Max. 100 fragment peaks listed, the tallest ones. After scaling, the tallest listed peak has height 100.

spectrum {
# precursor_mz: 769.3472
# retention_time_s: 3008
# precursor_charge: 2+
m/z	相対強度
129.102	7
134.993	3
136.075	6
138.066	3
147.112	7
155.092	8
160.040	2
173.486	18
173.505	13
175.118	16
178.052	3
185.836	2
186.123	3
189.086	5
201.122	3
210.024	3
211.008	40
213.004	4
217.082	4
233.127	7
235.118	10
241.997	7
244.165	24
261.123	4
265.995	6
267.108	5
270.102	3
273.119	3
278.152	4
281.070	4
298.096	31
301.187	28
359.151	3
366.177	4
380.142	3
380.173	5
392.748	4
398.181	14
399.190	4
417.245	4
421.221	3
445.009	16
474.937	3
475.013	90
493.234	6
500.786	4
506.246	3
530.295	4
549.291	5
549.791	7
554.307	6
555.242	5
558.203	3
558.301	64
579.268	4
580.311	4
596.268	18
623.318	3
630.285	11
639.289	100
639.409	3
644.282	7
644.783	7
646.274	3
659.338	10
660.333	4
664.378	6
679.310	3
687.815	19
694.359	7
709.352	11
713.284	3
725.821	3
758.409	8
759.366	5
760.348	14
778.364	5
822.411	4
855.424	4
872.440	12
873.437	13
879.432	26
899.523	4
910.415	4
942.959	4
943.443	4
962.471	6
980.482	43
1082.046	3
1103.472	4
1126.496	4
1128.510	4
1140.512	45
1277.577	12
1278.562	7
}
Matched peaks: 175.118 = y1 | 623.318 = y5 | 694.359 = y6 | 822.411 = y8 | 879.432 = y9 | 980.482 = y10 | 1140.512 = y11 | 1277.577 = y12 | 639.289 = y12^2+ | 687.815 = y13^2+ | 261.123 = b2 | 398.181 = b3 | 558.203 = b4 | 273.119 = y2-NH3 | 962.471 = y10-H2O | 630.285 = y12-H2O^2+ | 679.310 = y13-NH3^2+ | 380.173 = b3-H2O | 233.127 = a2 | 760.348 = precursor-H2O^2+ | 136.075 = imm(Y)
Rank 1: YPHC[Carbamidomethyl]TGGAAGYIDR
Confidence: 99%
Competing matches: none found
Mods: carbamidomethylation on C4
Theoretical neutral mass: 1536.6780 Da
Precursor mass error: +1.2 ppm
Intensity explained: 35%
Organism: Mus musculus
Observed mass: 1536.680 Da
Residues the ladder does not order: G7-A8, G10-D13

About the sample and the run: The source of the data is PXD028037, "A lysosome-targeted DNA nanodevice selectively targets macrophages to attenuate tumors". The sample was obtained from Mus musculus. Cells lysed in 4% sodium deoxycholate, reduced with DTT, alkylated with iodoacetamide, trypsin digested overnight, SDC removed by TFA precipitation, desalted on Oasis HLB µElution plate; LC-MS/MS on Orbitrap Fusion Lumos. Proteins were subjected to digestion with trypsin. Spectra were recorded on Orbitrap Fusion Lumos using HCD fragmentation.